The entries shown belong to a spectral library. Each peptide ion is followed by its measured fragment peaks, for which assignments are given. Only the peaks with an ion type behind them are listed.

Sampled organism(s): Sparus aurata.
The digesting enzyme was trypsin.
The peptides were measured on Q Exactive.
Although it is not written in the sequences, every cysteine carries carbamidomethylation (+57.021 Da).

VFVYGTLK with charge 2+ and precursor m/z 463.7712
[
| 72.0811 | 100 | [immonium V]
| 74.0603 | 5 | [immonium T]
| 84.0809 | 12 | [immonium K-NH3]
| 86.0965 | 48 | [immonium L/I]
| 120.0803 | 54 | [immonium F]
| 129.1016 | 12 | [y1-H2O]
| 130.0856 | 7 | [y1-NH3]
| 136.0749 | 22 | [immonium Y]
| 147.1119 | 10 | [y1]
| 219.1478 | 41 | [a2]
| 247.1425 | 18 | [b2]
| 260.1953 | 6 | [y2]
| 304.1275 | 3 | [int. YGT-H2O]
| 322.1372 | 4 | [int. YGT]
| 418.2631 | 6 | [y4]
| 581.3256 | 13 | [y5]
| 680.3928 | 17 | [y6]
| 827.4607 | 6 | [y7]
]
Certainty: 99%